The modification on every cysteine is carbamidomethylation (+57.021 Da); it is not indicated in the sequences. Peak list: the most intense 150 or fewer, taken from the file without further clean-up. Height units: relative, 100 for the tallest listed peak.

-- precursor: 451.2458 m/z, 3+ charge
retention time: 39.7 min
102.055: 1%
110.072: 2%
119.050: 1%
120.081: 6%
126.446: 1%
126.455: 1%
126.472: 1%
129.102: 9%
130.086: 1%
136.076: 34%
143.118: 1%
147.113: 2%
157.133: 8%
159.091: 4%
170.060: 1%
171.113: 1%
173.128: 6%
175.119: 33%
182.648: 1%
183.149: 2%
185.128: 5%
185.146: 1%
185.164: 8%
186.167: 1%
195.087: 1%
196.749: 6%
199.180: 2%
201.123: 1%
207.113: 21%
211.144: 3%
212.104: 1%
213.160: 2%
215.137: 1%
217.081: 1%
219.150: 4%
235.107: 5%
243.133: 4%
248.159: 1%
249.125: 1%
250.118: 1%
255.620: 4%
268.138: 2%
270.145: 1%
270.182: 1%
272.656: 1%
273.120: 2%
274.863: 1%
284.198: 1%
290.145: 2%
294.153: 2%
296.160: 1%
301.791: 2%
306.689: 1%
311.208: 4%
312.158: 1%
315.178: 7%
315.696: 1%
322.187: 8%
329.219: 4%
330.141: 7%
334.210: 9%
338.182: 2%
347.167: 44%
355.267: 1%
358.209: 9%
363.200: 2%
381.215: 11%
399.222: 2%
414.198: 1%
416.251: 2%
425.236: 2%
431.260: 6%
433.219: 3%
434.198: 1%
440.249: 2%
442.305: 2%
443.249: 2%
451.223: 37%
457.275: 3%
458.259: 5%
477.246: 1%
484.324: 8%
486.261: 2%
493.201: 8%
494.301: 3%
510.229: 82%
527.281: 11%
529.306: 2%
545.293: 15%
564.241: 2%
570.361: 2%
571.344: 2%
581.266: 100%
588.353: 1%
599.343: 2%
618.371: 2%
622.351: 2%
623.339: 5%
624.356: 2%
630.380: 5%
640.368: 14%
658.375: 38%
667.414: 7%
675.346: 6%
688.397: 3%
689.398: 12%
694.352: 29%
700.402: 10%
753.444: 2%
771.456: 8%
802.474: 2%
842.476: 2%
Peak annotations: 175.119 = y1 +R | 290.145 = y2 +D | 347.167 = y3 +G | 510.229 = y4 +Y | 255.620 = y4++ | 581.266 = y5 +A | 694.352 = y6 +L | 329.219 = b3 +SKI | 458.259 = b4 +E | 545.293 = b5 +S | 658.375 = b6 +I | 771.456 = b7 +L | 273.120 = y2-NH3 | 330.141 = y3-NH3 | 493.201 = y4-NH3 | 564.241 = y5-NH3 | 311.208 = b3-H2O | 440.249 = b4-H2O | 527.281 = b5-H2O | 640.368 = b6-H2O | 753.444 = b7-H2O | 630.380 = a6 | 157.133 = int LA-CO | 173.128 = int SI-CO | 185.128 = int LA | 201.123 = int SI | 207.113 = int AY-CO | 215.137 = int IE-CO | 217.081 = int ES | 235.107 = int AY | 243.133 = int IE | 443.249 = int IESI | 102.055 = imm. E | 136.076 = imm. Y
Candidate peptides:
1) SKIESILAYGDR (prob. 0.99)
Modified residues: none
Formula: C59H98N16O20
Explained intensity: 66%
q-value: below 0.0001
Measured neutral mass: 1350.716 Da
Residues the ladder does not order: S1-I3

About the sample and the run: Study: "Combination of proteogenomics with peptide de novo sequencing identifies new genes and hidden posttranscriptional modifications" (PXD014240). The sample was sourced from Sordaria macrospora. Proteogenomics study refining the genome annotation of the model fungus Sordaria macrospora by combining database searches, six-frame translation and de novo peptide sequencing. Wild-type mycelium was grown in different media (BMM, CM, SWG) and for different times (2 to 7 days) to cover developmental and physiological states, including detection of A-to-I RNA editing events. Sample details: strain: R19027 (wild type); genotype: wild type; genome: PRJNA391581; material: mycelium; time: 7 days; medium: BMM liquid medium; method: trypsin digestion, pH 8. Digested with trypsin.